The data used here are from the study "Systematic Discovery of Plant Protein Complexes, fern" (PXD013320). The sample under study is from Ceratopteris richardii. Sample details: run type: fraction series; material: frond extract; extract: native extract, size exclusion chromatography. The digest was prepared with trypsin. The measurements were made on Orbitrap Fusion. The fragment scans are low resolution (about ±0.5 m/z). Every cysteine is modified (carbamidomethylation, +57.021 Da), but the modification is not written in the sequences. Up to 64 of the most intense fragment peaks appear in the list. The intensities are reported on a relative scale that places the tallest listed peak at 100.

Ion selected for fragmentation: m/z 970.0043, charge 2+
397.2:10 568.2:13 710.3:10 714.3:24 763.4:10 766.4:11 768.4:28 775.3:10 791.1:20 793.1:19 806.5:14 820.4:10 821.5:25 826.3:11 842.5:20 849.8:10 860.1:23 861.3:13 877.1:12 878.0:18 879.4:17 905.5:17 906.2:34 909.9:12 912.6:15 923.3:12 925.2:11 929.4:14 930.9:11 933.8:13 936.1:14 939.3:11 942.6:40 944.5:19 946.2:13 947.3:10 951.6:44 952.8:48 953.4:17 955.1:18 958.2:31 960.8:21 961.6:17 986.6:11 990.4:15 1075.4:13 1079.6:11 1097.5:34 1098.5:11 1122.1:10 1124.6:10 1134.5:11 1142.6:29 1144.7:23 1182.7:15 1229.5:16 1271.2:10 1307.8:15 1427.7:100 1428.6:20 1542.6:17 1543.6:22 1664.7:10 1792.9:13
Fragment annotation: 842.5 (y7); 1142.6 (y10 +GDQ); 1229.5 (y11 +S); 1427.7 (y13 +PT); 714.3 (y13 2+); 1542.6 (y14 +D); 821.5 (y15 2+ +V); 878.0 (y16 2+ +I); 397.2 (b4); 710.3 (b7 +DPT); 1097.5 (b11); 1307.8 (b13 +PL); 1792.9 (b17); 953.4 (y8-NH3); 1124.6 (y10-H2O); 951.6 (b10-H2O); 1079.6 (b11-H2O); 1098.5 (b11 isotope); 1428.6 (y13 isotope)
Peptide: LAIVDPTSGDQPLLNEEK
Match probability: 99%
Alternative assignments: none
Modified residues: none
Formula: C84H139N21O31
Calculated monoisotopic mass: 1937.9946 Da
Precursor error: -0.3 ppm
Intensity explained: 37%
Bond coverage: 9 of 17
Protein match: Asparagine synthetase [glutamine-hydrolyzing] (KP509_19G041800, A0A8T2SNX0)
Protein's organism: Ceratopteris richardii
Precursor neutral mass: 1937.994 Da
Residues the ladder does not order: L1-A2, P6-T7, G9-Q11, P12-L13, L14-E17